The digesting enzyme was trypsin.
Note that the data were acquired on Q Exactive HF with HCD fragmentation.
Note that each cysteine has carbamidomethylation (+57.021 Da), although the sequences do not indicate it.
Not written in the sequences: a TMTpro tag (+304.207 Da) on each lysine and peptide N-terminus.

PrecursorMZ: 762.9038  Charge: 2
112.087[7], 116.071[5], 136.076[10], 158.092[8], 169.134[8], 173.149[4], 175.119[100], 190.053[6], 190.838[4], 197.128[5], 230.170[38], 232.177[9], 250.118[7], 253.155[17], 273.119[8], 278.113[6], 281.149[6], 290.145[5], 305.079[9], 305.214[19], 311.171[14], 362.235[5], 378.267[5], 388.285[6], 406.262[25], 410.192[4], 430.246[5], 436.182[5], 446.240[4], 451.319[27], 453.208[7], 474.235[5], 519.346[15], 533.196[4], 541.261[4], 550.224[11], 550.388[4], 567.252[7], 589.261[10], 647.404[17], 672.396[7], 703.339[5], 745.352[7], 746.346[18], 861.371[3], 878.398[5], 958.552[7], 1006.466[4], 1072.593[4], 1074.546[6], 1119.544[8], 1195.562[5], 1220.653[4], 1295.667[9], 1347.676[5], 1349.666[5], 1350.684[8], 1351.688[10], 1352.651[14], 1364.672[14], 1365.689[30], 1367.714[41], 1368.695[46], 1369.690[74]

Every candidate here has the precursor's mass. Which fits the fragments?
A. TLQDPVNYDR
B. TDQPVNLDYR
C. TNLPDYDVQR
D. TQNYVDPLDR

A, that is, TLQDPVNYDR. How many b and y ions match? 13 for A, 6 for B, 4 for C and 5 for D.

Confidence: very strong, 99%
Marked peaks: immonium R-17 = 112.087 | immonium Y = 136.076 | y1-17 = 158.092 | y1 = 175.119 | y2-17 = 273.119 | y2 = 290.145 | cleaved tag = 305.214 | int PVN = 311.171 | a1 = 378.267 | b1 = 406.262 | y3-17 = 436.182 | y3 = 453.208 | int PVNY = 474.235 | b2 = 519.346 | y4-17 = 550.224 | y4 = 567.252 | int PVNYD = 589.261 | b3 = 647.404 | y6-17 = 746.346 | y7-17 = 861.371 | y7 = 878.398 | b6 = 958.552 | y8 = 1006.466 | b7 = 1072.593 | y9 = 1119.544 | b9 = 1350.684 | b9 isotope = 1351.688